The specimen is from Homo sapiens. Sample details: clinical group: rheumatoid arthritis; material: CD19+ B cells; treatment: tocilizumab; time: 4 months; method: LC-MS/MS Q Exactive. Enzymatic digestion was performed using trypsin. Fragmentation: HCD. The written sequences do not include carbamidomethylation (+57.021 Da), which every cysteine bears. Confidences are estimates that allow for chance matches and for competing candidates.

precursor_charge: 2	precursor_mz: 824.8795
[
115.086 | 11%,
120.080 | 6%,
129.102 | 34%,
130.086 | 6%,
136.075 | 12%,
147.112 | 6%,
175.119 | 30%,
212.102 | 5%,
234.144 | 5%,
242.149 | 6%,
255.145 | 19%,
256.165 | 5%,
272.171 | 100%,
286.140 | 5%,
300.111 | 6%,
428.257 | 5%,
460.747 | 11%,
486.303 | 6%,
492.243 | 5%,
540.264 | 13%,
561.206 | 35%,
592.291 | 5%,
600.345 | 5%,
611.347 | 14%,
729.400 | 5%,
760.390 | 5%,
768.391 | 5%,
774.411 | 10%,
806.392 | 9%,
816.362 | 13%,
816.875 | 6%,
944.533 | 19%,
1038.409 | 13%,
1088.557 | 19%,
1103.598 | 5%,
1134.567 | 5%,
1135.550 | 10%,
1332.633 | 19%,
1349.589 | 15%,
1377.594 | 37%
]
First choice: CREDQWYPLEPR, probability 0.99
Molecular formula: C72H105N21O22S; Theoretical neutral mass: 1647.7464 Da; Precursor error: -1.2 ppm; Matched intensity: 62%; Bonds covered: 6 of 11; Precursor neutral mass: 1647.744 Da; Residues whose order the peaks leave open: C1-R2, E3-D4, Q5-W6, P8-E10
Assigned peaks: Imm-Y 136.08; y1 175.12; y2-NH3 255.15; y2 272.17; b2-NH3 300.11; b4 561.21; y5 611.35; y6 774.41; precursor-NH3++ 816.36; b7 1038.41; y8 1088.56; y10 1332.63; a10 1349.59; b10 1377.59